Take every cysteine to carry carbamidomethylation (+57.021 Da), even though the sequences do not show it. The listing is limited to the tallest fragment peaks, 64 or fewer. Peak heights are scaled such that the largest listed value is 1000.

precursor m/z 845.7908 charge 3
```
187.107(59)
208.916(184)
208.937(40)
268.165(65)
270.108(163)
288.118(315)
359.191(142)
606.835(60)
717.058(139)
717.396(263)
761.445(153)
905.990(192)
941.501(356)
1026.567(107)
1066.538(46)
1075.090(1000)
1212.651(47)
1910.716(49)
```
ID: ATDVPGIASSDIGIINSSPRPALQR
Match probability: 90%
PTMs: none
Molecular formula: C108H183N33O37
Theoretical neutral mass: 2534.3453 Da
Precursor mass error: +2.1 ppm
Share of listed intensity explained: 74%
Bonds covered: 6 of 24
Stretches of unproven order: A1-D3, G6-I7, S9-D11, I12-R25
Assignments:
```
187.107(59) [?]
208.916(184) [?]
208.937(40) [?]
268.165(65) [int PGI]
270.108(163) [b3-H2O]
288.118(315) [b3]
359.191(142) [int IASS]
606.835(60) [?]
717.058(139) [?]
717.396(263) [?]
761.445(153) [y14++]
905.990(192) [y17++]
941.501(356) [y18++]
1026.567(107) [y20++]
1066.538(46) [?]
1075.090(1000) [y21++]
1212.651(47) [?]
1910.716(49) [?]
```

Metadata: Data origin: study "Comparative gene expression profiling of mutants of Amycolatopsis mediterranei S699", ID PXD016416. Biological source: Amycolatopsis mediterranei S699. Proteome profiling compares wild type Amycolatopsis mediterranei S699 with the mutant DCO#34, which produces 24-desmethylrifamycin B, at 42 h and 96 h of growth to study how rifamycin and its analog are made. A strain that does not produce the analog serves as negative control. Sample conditions: material: cells. Protease: trypsin. Spectrometer: Q Exactive.